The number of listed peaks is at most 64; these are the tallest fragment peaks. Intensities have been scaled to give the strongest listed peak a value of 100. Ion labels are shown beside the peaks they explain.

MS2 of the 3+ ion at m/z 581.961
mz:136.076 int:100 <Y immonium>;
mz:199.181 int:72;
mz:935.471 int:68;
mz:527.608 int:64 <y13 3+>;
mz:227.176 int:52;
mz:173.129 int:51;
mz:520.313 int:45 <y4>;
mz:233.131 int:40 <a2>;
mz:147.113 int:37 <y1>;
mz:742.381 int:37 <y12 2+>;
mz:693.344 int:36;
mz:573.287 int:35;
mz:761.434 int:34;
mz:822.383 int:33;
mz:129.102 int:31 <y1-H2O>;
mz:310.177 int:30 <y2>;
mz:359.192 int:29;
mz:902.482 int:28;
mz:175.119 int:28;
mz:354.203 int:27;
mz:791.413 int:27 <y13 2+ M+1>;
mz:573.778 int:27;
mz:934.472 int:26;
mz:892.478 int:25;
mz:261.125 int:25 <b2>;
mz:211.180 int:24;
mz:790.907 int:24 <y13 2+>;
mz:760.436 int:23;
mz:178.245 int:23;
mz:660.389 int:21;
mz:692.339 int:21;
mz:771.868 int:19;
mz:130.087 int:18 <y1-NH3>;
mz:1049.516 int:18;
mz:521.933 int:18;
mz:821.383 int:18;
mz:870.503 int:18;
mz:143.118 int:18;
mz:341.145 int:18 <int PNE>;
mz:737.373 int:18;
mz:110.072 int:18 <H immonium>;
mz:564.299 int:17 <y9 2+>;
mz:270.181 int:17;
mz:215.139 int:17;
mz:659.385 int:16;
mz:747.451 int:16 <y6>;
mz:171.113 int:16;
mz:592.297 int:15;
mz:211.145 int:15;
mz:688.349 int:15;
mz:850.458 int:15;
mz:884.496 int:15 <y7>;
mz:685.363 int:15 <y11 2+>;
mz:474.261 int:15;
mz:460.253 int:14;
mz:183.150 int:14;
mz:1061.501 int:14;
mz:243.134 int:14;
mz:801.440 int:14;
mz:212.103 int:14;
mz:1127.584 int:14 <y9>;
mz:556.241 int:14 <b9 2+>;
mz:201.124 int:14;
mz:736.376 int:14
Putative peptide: YPNEINEHNLPLYK
Reliability: secure
Elemental formula: C80H118N20O24 | Theoretical neutral mass: 1742.8628 Da | Backbone bonds with an ion: 10 of 13 | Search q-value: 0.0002

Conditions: In terms of species, the sample is from Moorella thermoacetica ATCC 39073. Proteins extracted with 1% SDS and 8 M urea, sonicated, trypsin digested, C18 spin column cleanup; EASY-nano-LC 1200 coupled to Orbitrap Fusion Lumos, DDA, label-free. Recorded for this sample: strain: ATCC 39073. Enzyme: trypsin. Data were collected with HCD fragmentation on Orbitrap Fusion Lumos.